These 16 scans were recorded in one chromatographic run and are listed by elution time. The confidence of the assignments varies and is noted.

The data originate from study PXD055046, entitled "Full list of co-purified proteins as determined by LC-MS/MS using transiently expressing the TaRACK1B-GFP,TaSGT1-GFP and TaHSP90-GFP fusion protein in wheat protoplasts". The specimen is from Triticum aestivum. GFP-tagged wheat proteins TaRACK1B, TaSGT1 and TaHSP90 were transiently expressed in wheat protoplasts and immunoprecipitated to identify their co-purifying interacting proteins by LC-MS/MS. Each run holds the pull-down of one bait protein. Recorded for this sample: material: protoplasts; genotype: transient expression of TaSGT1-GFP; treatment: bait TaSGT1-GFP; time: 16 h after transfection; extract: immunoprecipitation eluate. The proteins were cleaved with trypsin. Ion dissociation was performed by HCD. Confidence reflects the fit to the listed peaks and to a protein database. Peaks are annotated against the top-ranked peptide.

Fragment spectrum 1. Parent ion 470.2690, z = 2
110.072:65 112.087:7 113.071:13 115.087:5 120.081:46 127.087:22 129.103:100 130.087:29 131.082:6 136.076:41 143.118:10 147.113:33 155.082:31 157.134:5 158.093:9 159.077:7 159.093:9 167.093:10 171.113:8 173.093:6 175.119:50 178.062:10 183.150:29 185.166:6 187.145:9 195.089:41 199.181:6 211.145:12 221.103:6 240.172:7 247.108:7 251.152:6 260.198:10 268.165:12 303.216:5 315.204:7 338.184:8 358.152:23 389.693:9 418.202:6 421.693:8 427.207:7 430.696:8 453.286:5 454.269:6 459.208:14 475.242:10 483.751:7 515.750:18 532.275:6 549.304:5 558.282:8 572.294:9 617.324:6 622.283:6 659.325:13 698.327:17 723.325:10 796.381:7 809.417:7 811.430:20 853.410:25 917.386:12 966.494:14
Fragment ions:
- 129.10: y1-H2O
- 130.09: y1-NH3
- 136.08: immonium Y
- 147.11: y1
- 260.20: y2
- 532.28: b4-NH3
- 549.30: b4
- 811.43: y6
Proposed peptide: KEYKMIK
Conf.: 65%

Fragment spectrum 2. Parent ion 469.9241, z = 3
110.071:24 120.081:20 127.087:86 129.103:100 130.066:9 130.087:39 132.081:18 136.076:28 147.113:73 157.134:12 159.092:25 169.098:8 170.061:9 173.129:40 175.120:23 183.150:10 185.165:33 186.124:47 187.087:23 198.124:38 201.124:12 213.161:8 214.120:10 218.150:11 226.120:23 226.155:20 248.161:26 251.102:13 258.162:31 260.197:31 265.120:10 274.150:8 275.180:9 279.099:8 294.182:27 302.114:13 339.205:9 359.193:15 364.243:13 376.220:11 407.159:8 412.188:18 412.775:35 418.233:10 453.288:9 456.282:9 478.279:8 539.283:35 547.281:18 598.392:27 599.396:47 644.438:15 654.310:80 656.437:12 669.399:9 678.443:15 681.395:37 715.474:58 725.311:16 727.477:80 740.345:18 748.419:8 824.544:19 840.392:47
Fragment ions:
- 110.07: immonium H
- 129.10: y1-H2O
- 130.09: y1-NH3
- 147.11: y1
- 185.17: a2
- 201.12: y2-NH3
- 213.16: b2
- 218.15: y2
- 418.23: y4
- 478.28: b4
- 547.28: y5
- 748.42: b7
Proposed peptide: VLHQVGNLEEAAK
Conf.: 90%
Molecular formula: C61H102N18O20; Calculated mass: 1406.7518 Da; Stretches of unproven order: V1-L2, H3-Q4, V5-N7, E10-A11
Probably co-isolated: VWDYQTK/2 at m/z 470.23, with y2 248.16, y3 376.22, y4 539.28, y5 654.31, y6 840.39

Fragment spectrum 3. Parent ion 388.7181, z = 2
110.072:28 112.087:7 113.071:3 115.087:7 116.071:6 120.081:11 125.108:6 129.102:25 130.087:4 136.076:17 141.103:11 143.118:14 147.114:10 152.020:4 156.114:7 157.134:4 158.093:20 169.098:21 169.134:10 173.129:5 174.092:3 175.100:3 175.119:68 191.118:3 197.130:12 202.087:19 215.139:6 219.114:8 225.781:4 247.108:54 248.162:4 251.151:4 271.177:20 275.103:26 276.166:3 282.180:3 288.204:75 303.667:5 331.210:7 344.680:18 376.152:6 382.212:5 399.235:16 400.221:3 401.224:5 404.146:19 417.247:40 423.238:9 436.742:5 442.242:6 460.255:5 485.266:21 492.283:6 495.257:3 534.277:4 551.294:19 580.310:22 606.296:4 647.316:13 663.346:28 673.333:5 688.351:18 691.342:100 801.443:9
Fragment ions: none
Proposed peptide: unidentified

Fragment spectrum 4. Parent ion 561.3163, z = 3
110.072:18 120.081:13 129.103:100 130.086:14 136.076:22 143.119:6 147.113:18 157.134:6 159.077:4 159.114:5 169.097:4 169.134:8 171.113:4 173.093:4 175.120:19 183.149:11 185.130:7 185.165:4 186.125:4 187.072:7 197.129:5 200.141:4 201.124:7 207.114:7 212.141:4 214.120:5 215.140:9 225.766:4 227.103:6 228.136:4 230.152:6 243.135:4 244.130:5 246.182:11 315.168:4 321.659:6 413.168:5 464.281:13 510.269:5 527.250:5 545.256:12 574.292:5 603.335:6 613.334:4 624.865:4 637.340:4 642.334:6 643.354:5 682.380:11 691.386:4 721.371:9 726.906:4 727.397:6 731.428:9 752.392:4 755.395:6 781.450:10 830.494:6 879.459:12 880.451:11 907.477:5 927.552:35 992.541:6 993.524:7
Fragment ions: none
Proposed peptide: not identified

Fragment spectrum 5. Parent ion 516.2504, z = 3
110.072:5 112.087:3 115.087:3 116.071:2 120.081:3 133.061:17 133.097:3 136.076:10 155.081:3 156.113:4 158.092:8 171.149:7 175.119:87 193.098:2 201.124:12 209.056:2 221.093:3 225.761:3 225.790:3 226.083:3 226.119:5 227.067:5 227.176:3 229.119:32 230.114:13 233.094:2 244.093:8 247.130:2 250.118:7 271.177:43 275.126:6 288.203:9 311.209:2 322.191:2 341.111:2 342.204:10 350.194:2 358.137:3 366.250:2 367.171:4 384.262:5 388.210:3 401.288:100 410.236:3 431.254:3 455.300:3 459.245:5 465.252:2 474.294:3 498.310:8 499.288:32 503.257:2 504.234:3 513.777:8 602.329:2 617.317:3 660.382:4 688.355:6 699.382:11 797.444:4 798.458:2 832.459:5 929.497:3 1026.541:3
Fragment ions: none
Proposed peptide: unknown

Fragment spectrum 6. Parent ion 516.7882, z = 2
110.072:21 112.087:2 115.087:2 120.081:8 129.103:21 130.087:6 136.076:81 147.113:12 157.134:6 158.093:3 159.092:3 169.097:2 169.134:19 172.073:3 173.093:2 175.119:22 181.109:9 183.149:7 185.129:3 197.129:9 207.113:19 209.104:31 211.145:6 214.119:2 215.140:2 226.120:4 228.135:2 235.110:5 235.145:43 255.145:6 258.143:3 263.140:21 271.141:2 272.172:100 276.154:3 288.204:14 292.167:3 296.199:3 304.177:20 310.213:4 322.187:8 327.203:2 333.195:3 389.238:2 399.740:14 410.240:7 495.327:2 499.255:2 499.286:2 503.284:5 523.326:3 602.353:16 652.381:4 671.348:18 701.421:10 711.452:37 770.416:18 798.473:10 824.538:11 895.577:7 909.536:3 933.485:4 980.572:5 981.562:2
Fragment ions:
- 129.10: y1-H2O
- 130.09: y1-NH3
- 136.08: immonium Y
- 147.11: y1
- 207.11: a2
- 235.11: b2
- 258.14: y2-H2O
- 276.15: y2
- 296.20: PVV internal
- 327.20: VNI internal
- 389.24: y3
- 399.74: y7 2+
- 410.24: PVVN internal
- 503.28: y4
- 523.33: PVVNI internal
- 602.35: y5
- 701.42: y6
- 798.47: y7
Proposed peptide: YAPVVNIEK
Conf.: 99%
Molecular formula: C48H77N11O14; Calculated mass: 1031.5651 Da; Stretches of unproven order: Y1-A2
Probably co-isolated: HAIPIVIGGR/2 at m/z 516.82, with y1 175.12, b2 209.10, b3 322.19, y7 711.45, y8 824.54, y9 895.58

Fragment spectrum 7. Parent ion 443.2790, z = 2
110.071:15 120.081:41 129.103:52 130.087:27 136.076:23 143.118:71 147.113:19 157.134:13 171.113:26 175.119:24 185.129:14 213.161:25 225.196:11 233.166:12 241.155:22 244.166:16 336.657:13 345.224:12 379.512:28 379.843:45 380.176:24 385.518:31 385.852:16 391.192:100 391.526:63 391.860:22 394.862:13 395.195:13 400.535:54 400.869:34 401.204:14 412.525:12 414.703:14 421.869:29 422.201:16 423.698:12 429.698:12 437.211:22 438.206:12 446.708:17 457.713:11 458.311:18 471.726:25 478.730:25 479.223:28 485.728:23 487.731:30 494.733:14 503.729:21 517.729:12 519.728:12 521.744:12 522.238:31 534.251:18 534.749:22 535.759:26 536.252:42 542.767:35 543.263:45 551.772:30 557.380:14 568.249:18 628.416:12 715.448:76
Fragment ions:
- 143.12: a2
- 171.11: b2
- 175.12: y1
- 345.22: y3
- 458.31: y4
- 557.38: y5
- 628.42: y6
- 715.45: y7
Proposed peptide: AVSAVLGLR
Conf.: 95%
Molecular formula: C39H72N12O11; Calculated mass: 884.5444 Da; Stretches of unproven order: A1-V2, G7-L8

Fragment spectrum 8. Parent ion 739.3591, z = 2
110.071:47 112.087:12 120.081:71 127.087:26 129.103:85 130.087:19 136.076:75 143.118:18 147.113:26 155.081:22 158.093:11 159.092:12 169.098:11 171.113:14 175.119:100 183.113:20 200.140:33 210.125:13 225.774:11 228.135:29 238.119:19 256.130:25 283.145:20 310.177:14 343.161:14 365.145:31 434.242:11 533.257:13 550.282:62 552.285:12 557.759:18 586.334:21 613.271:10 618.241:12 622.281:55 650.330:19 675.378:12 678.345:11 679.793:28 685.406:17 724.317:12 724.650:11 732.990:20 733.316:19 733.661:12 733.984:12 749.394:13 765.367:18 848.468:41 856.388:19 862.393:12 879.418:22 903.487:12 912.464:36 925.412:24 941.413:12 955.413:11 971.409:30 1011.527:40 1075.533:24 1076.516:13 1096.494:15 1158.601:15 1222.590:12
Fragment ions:
- 112.09: immonium R-NH3
- 120.08: immonium F
- 127.09: a2
- 136.08: immonium Y
- 155.08: b2
- 158.09: y1-NH3
- 175.12: y1
- 228.14: a3
- 238.12: b3-H2O
- 256.13: b3
- 586.33: y6-CH4SO
- 650.33: y6
- 749.39: y7
- 848.47: y8-CH4SO
- 912.46: y8
- 1011.53: y9-CH4SO
- 1075.53: y9
- 1158.60: y10-CH4SO
- 1222.59: y10
Proposed peptide: GPTFYYVGM(ox)TGIR
Conf.: 95%
Molecular formula: C68H100N16O19S; Calculated mass: 1476.7071 Da; Stretches of unproven order: G1-P2, G8-I12

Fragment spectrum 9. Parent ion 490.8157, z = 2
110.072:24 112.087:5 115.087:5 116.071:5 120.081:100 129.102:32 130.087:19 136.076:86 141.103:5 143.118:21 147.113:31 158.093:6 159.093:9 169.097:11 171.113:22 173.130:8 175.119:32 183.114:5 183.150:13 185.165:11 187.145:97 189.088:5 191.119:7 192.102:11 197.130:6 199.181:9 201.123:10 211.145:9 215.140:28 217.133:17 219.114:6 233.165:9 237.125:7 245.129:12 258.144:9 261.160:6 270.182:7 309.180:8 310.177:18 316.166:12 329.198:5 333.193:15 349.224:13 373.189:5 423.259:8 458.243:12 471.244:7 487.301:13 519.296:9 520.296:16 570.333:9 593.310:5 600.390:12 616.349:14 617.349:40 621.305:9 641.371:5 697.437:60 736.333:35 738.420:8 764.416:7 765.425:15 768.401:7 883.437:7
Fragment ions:
- 112.09: immonium R-NH3
- 143.12: a2
- 158.09: y1-NH3
- 171.11: b2
- 175.12: y1
- 349.22: y6 2+
- 487.30: y4
- 600.39: y5
- 697.44: y6
Proposed peptide: VAIPLAQLR
Conf.: 90%
Molecular formula: C45H81N13O11; Calculated mass: 979.6179 Da; Stretches of unproven order: V1-A2, A6-L8

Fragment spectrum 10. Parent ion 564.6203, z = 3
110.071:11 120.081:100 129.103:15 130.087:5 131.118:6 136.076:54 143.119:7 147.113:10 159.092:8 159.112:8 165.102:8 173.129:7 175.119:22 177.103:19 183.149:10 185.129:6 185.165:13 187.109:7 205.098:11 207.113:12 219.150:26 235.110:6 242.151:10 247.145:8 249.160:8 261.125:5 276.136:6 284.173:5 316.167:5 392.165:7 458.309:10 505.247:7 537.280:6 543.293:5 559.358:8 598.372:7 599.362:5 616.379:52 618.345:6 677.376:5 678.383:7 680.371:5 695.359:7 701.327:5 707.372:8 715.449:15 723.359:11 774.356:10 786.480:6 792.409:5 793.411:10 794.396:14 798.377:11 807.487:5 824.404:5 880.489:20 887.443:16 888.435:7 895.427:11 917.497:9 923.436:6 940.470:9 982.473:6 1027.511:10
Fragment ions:
- 110.07: immonium H
- 129.10: y1-H2O
- 130.09: y1-NH3
- 136.08: immonium Y
- 147.11: y1
- 183.15: a2
- 235.11: y4-NH3 2+
- 284.17: y2
- 505.25: b4
- 701.33: y6
- 798.38: y7
Proposed peptide: LPYMLLYPNTSDHK
Conf.: 70%
Probably co-isolated: FVQSVSEEAVGTGLIR/3 at m/z 564.64, with y1 175.12, b2 247.15, y4 458.31, y5 559.36, y6 616.38, y7 715.45, y8 786.48

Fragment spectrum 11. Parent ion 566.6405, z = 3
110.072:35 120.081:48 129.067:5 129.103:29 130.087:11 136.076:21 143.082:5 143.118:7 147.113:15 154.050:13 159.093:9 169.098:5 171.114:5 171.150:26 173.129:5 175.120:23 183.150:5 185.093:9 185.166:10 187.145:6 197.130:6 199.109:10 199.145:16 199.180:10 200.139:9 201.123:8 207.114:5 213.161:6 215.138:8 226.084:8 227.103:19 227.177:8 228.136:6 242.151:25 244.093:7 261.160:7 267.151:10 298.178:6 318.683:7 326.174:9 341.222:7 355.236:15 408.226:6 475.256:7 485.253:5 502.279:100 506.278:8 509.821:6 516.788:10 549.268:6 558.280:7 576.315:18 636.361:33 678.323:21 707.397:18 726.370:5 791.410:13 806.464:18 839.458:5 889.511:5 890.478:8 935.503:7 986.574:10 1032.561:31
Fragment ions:
- 110.07: immonium H
- 120.08: immonium F
- 129.10: y1-H2O
- 130.09: y1-NH3
- 147.11: y1
- 261.16: y3
- 408.23: y4
- 576.32: y6
- 889.51: y9
- 986.57: y10
Proposed peptide: SM(ox)LNIHPSLLPAFGGK
Conf.: 70%

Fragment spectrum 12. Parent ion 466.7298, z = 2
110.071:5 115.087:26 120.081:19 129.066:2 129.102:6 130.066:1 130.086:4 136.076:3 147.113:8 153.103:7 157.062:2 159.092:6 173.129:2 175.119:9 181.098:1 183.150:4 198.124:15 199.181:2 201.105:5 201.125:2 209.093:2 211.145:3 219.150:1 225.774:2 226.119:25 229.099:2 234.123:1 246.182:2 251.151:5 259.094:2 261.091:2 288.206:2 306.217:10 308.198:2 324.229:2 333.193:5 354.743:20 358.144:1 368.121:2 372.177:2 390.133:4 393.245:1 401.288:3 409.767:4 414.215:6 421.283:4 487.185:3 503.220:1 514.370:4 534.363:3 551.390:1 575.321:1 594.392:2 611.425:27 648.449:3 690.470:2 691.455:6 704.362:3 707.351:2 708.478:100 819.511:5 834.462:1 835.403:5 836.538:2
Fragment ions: none
Proposed peptide: no confident match

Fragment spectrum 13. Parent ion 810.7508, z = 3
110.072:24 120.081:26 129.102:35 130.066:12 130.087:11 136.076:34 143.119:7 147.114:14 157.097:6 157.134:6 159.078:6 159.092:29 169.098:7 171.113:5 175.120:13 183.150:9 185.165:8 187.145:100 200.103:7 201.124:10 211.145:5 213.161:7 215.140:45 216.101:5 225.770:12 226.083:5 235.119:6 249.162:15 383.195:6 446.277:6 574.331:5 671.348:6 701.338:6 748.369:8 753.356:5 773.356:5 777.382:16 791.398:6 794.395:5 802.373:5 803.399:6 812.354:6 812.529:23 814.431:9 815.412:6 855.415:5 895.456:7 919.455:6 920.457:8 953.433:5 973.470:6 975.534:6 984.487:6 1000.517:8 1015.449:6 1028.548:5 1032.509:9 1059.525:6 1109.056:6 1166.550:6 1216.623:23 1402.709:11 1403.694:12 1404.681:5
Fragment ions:
- 110.07: immonium H
- 129.10: y1-H2O
- 130.09: y1-NH3
- 147.11: y1
- 159.09: immonium W
- 187.15: a2
- 215.14: b2
- 446.28: y3
- 574.33: y4
- 671.35: PHHIW internal
- 895.46: y14 2+
- 919.46: y7
- 984.49: b17-NH3 2+
- 1028.55: b9
- 1216.62: y10
- 1402.71: y11
Proposed peptide: TIVTEPHHIWPSLTDEQWLK
Conf.: 90%
Molecular formula: C113H168N28O32; Calculated mass: 2429.2379 Da; Stretches of unproven order: T1-I2, V3-P6, H7-I9, P11-L13, T14-E16, W18-L19

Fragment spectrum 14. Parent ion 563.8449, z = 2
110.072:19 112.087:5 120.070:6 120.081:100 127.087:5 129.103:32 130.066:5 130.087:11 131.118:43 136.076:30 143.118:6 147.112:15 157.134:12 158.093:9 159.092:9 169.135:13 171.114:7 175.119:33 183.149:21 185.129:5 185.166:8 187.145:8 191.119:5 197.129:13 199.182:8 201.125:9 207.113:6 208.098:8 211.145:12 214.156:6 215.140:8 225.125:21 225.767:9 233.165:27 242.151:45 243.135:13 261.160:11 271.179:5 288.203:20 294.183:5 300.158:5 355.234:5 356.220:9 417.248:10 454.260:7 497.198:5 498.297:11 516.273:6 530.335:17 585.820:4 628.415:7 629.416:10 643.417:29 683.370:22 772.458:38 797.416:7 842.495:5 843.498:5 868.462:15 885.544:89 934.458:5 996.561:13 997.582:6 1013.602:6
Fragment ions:
- 112.09: immonium R-NH3
- 158.09: y1-NH3
- 175.12: y1
- 214.16: a2
- 225.13: b2-NH3
- 242.15: b2
- 271.18: y2-NH3
- 288.20: y2
- 355.23: b3
- 356.22: LEL internal
- 417.25: y3
- 498.30: y8-H2O 2+
- 530.34: y4
- 643.42: y5
- 772.46: y6
- 885.54: y7
- 1013.60: y8
Proposed peptide: LQLELIELR
Conf.: 99%
Molecular formula: C51H91N13O15; Calculated mass: 1125.6758 Da; Stretches of unproven order: none

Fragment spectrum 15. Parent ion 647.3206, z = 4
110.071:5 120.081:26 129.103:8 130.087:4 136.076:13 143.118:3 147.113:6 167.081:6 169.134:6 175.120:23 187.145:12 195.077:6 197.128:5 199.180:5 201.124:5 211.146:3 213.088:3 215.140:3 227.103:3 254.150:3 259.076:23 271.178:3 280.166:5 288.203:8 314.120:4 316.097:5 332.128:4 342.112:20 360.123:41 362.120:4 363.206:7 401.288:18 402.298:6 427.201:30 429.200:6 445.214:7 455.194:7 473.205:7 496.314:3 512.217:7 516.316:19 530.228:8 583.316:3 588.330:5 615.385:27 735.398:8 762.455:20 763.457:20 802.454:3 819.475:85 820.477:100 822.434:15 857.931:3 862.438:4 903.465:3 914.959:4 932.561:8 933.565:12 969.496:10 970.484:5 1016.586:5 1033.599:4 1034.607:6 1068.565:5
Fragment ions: none
Proposed peptide: unassigned

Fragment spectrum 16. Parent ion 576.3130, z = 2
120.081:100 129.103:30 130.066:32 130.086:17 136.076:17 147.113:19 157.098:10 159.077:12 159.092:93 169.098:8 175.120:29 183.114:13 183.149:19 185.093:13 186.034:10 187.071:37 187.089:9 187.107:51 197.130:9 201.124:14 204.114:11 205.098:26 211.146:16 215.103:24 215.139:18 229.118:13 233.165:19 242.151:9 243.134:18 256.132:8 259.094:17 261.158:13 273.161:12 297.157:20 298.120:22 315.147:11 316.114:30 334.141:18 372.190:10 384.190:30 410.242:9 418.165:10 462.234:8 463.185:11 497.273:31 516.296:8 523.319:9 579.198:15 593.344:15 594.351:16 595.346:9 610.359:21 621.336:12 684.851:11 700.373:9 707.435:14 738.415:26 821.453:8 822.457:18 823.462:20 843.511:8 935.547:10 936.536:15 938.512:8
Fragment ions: none
Proposed peptide: no peptide assigned